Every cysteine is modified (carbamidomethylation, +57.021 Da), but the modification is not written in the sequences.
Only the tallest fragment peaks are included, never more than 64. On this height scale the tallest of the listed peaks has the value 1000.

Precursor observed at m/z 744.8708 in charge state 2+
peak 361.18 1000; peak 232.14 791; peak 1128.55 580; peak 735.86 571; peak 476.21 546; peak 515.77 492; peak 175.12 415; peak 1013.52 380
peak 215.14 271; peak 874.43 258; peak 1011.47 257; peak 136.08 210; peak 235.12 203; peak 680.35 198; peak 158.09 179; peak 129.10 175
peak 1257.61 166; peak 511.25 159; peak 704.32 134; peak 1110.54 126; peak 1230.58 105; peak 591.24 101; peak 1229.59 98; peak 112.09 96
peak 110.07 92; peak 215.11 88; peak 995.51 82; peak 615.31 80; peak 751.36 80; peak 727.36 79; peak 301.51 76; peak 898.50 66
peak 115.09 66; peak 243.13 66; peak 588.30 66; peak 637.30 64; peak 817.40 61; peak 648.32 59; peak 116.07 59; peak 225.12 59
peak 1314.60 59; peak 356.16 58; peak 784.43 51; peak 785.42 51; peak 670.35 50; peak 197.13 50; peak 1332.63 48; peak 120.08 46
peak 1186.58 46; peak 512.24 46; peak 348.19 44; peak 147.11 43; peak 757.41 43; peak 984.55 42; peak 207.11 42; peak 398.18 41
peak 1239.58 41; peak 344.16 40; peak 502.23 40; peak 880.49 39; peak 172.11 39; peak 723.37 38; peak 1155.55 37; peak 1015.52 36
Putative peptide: ELTDRGLLDDEGR (very high)
Monoisotopic mass: 1487.7216 Da
Precursor error: +3.7 ppm
Share of listed intensity explained: 74%
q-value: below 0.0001
Explained peaks:
R-NH3 immonium: 112.09
y1-NH3: 158.09
y1: 175.12
y2-NH3: 215.11
a2: 215.14
b2-H2O: 225.12
y2: 232.14
b2: 243.13
y3-NH3: 344.16
y3: 361.18
y4: 476.21
y9^2: 515.77
y5: 591.24
b5: 615.31
y12^2: 680.35
y6: 704.32
p-H2O^2: 735.86
b7: 785.42
y7: 817.40
y8: 874.43
b8-H2O: 880.49
b8: 898.50
b9-H2O: 995.51
b9: 1013.52
b10-H2O: 1110.54
b10: 1128.55
y11-NH3: 1229.59
y11-NH3 13C: 1230.58
b11-H2O: 1239.58
b11: 1257.61

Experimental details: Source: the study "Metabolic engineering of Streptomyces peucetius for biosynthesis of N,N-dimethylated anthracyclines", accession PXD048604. Taxonomy: Streptomyces peucetius subsp. caesius. Enzymatic digestion was performed using trypsin. Instrument: Q Exactive HF, HCD.